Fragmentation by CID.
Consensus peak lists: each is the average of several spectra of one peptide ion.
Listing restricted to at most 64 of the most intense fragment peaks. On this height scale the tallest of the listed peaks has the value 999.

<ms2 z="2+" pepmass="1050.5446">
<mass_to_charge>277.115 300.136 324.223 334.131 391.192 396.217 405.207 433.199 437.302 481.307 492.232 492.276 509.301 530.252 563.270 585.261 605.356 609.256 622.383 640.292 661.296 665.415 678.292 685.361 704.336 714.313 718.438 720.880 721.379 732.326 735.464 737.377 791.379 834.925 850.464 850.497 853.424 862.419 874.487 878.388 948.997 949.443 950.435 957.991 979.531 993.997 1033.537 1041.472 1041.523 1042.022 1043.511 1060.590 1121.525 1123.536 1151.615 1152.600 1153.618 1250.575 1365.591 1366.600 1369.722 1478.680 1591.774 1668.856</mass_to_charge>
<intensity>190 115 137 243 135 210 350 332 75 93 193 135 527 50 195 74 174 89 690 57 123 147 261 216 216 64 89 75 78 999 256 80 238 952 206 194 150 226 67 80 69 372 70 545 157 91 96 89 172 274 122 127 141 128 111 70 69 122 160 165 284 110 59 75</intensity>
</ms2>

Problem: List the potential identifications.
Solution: NAPILILDEATSALDATSER
Assignment confidence: confident

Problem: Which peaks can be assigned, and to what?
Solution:
391.192 → y3
492.232 → y4
563.270 → y5
678.292 → y6
791.379 → y7
862.419 → y8
949.443 → y9
1121.525 → y11
1250.575 → y12
1365.591 → y13
1478.680 → y14
1591.774 → y15
957.991 → y18²⁺
396.217 → b4
509.301 → b5
622.383 → b6
735.464 → b7
850.497 → b8
979.531 → b9
1151.615 → b11
948.997 → y18-H2O²⁺
492.276 → b5-NH3
605.356 → b6-NH3
718.438 → b7-NH3
1033.537 → b10-NH3
481.307 → a5
1041.523 → precursor-H2O²⁺
1042.022 → precursor-NH3²⁺
324.223 → int. PIL
437.302 → int. PILI
665.415 → int. PILILD
950.435 → y9+i
1152.600 → b11+i
1153.618 → b11+2i
1366.600 → y13+i